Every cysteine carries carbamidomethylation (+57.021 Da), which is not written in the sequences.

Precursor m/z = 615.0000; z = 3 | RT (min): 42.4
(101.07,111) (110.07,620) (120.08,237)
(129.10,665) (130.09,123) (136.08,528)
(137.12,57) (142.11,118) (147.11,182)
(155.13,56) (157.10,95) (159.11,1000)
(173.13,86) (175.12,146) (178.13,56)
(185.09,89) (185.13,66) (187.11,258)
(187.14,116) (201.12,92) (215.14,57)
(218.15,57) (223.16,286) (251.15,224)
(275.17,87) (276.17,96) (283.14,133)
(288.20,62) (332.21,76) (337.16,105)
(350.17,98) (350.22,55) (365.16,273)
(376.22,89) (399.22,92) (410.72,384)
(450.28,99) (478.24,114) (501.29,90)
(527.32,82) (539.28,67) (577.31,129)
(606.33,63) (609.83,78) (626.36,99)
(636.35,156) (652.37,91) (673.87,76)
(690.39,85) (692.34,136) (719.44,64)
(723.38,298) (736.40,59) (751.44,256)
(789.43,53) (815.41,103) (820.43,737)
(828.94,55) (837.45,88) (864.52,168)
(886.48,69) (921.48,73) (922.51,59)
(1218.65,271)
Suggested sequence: SVYFKPSLTPSGEFRK (confidence 0.99)
Modifications: none; Explained intensity: 58%; Order not fixed by the main ion series: S1-V2, P6-L8, G12-E13, F14-R15
Interpreted peaks: 120.08: immonium F, 129.10: y1-H2O, 130.09: y1-NH3, 136.08: immonium Y, 147.11: y1, 157.10: int PS-CO, 159.11: a2, 173.13: int SL-CO, 185.09: int PS, 187.11: b2, 187.14: int LT-CO, 201.12: int SL, 215.14: int LT, 276.17: int FK, 350.17: b3, 399.22: int PSLT, 410.72: y7^2, 450.28: y3, 609.83: y11^2, 636.35: y5, 673.87: y12^2, 723.38: y6, 820.43: y7, 828.94: y14^2, 921.48: y8, 922.51: b8, 1218.65: y11

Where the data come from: The sample derives from Homo sapiens. The sample: strain: HEK293; material: cells; method: SILAC labelling; fraction: 04. Proteins were cut into peptides with trypsin. Ion dissociation was performed by HCD.